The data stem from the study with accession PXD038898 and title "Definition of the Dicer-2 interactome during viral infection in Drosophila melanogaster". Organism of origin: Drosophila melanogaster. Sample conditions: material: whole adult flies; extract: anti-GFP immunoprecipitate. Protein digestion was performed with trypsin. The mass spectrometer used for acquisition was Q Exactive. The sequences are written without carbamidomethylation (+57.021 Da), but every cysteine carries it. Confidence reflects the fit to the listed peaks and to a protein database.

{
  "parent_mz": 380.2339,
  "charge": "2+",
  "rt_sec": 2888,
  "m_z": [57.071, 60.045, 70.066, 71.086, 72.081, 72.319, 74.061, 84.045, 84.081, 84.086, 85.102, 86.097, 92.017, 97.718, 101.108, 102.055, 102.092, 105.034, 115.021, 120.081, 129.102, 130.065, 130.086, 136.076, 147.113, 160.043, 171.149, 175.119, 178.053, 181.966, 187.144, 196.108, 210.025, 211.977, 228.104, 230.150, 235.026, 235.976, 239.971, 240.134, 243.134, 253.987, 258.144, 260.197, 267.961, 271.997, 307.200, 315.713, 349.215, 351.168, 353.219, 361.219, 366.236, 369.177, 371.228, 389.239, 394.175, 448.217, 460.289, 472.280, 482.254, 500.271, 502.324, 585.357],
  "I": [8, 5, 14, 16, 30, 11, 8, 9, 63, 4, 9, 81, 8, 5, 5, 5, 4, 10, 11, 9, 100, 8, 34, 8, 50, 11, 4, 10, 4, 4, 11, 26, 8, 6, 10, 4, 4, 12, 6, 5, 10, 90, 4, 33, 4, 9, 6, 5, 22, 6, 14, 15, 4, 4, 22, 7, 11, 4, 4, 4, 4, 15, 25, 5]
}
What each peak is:
147.113 y1
260.197 y2
502.324 y4
258.144 b3
500.271 b5
129.102 y1-H2O
130.086 y1-NH3
240.134 b3-H2O
369.177 b4-H2O
74.061 a1
230.150 a3
472.280 a5
371.228 p-H2O 2+
72.081 imm. V
84.045 imm. E-H2O
84.081 imm. K-NH3
86.097 imm. L/I
101.108 imm. K
102.055 imm. E
Sequence: TVGEILK (0.70); or something unlisted (0.30)
Neutral mass: 758.453 Da